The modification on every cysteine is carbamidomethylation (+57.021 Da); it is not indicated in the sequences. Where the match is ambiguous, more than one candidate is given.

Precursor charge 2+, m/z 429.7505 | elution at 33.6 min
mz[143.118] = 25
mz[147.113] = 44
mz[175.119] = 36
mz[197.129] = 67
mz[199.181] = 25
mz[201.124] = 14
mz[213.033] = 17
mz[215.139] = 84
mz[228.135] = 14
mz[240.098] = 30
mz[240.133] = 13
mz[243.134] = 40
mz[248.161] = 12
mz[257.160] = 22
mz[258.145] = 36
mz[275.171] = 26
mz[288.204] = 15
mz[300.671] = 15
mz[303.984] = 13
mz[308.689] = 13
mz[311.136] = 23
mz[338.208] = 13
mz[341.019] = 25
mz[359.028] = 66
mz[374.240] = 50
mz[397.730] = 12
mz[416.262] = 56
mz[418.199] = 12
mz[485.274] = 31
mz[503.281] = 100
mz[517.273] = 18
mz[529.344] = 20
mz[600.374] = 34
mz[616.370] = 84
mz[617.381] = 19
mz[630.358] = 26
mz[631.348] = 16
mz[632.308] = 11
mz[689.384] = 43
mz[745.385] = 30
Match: EIIEVQK (0.98)
Precursor mass error: +0.7 ppm
Bond coverage: 5 of 6
Taxon: Bos taurus
Peak annotations:
mz[143.118] = 25 ?
mz[147.113] = 44 y_1
mz[175.119] = 36 ?
mz[197.129] = 67 ?
mz[199.181] = 25 ?
mz[201.124] = 14 ?
mz[213.033] = 17 ?
mz[215.139] = 84 a_2
mz[228.135] = 14 internal VQ
mz[240.098] = 30 ?
mz[240.133] = 13 ?
mz[243.134] = 40 b_2
mz[248.161] = 12 ?
mz[257.160] = 22 y_2-18
mz[258.145] = 36 y_2-17
mz[275.171] = 26 y_2
mz[288.204] = 15 ?
mz[300.671] = 15 ?
mz[303.984] = 13 ?
mz[308.689] = 13 y_5(2+)
mz[311.136] = 23 ?
mz[338.208] = 13 b_3-18
mz[341.019] = 25 ?
mz[359.028] = 66 ?
mz[374.240] = 50 y_3
mz[397.730] = 12 ?
mz[416.262] = 56 ?
mz[418.199] = 12 ?
mz[485.274] = 31 y_4-18
mz[503.281] = 100 y_4
mz[517.273] = 18 ?
mz[529.344] = 20 ?
mz[600.374] = 34 ?
mz[616.370] = 84 y_5
mz[617.381] = 19 ?
mz[630.358] = 26 ?
mz[631.348] = 16 ?
mz[632.308] = 11 ?
mz[689.384] = 43 ?
mz[745.385] = 30 ?

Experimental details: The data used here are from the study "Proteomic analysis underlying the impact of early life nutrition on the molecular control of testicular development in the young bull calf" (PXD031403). Taxonomy: Bos taurus. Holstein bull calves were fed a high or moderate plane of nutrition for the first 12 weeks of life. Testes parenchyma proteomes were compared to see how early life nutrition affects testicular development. The sample: material: testes parenchyma. The digest was prepared with trypsin. The fragmentation method was HCD, and the measurements were made on Q Exactive.